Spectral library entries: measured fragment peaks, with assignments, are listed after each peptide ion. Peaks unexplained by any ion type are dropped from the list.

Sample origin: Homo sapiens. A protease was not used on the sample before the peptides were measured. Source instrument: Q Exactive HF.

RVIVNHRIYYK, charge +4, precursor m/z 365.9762
1) 369.269=1.00 = b3
2) 136.074=0.94 = immonium Y
3) 256.177=0.80 = b2
4) 341.272=0.62 = a3
5) 228.182=0.55 = a2
6) 120.080=0.48 = b2-NH3 2+
7) 130.085=0.41 = y1-NH3
8) 147.111=0.41 = y1
9) 110.071=0.33 = immonium H
10) 468.343=0.25 = b4
11) 310.180=0.22 = y2
12) 438.282=0.13 = b7 2+
13) 440.256=0.09 = y6 2+
14) 742.439=0.07 = y5
15) 497.283=0.07 = y7 2+
Confidence: near certain

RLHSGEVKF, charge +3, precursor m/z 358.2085
1) 120.080=1.00 = immonium F
2) 680.360=0.84 = b6
3) 84.081=0.75 = immonium K-NH3
4) 110.071=0.46 = immonium H
5) 86.096=0.46 = immonium L/I
6) 166.085=0.32 = y1
7) 379.253=0.31 = a3
8) 652.369=0.25 = a6
9) 270.195=0.19 = b2
10) 407.262=0.16 = b3
11) 204.128=0.14 = b3 2+
12) 276.159=0.12 = b5 2+
13) 267.152=0.10 = b5-H2O 2+
14) 102.055=0.09 = immonium E
15) 112.086=0.08 = immonium R-NH3
16) 84.044=0.08 = immonium E-H2O
17) 242.198=0.06 = a2
18) 228.171=0.05 = int. VK
19) 376.223=0.05 = y3-NH3
20) 294.186=0.05 = y2
21) 274.105=0.04 = int. SGE
22) 145.060=0.04 = int. SG
23) 187.070=0.04 = int. GE
24) 662.352=0.04 = b6-H2O
25) 551.322=0.04 = b5
Confidence: near certain

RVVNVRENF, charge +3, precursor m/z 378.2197
1) 120.080=1.00 = b2-NH3 2+
2) 967.572=0.70 = b8
3) 939.580=0.45 = a8
4) 256.177=0.28 = b2
5) 724.469=0.15 = b6
6) 469.303=0.14 = b4
7) 166.085=0.13 = y1
8) 355.253=0.13 = b3
9) 950.550=0.10 = b8-NH3
10) 228.182=0.10 = a2
11) 354.226=0.10 = b6-NH3 2+
12) 87.055=0.07 = immonium N
13) 568.371=0.05 = b5
14) 427.266=0.05 = b7 2+
15) 647.332=0.05 = y5-NH3
16) 84.044=0.04 = immonium E-H2O
17) 239.150=0.03 = b2-NH3
18) 102.055=0.03 = immonium E
19) 327.255=0.03 = a3
Confidence: near certain